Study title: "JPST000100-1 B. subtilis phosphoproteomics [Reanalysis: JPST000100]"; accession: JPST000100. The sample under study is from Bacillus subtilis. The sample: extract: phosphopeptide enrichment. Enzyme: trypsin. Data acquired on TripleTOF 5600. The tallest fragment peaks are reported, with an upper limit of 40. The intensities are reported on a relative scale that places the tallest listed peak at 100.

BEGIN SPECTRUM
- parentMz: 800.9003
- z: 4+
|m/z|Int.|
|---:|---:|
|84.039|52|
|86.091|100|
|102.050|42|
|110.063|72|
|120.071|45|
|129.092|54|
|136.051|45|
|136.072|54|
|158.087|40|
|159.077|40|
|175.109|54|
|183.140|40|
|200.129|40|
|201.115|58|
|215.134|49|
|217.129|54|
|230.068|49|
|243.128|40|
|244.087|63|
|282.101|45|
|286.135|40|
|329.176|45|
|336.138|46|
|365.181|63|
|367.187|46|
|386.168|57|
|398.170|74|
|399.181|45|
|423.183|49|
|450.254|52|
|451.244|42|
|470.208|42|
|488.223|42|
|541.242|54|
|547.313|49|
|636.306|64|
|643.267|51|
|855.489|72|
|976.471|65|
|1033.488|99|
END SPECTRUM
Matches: {"AGDLMIITDHINFMGTNPLIGPNEADFGAR": "60%"}
Measured neutral mass: 3199.572 Da
What each peak is: {"y4": 450.254, "b5-H2O": 470.208, "b5": 488.223, "y6": 636.306, "y10": 1033.488}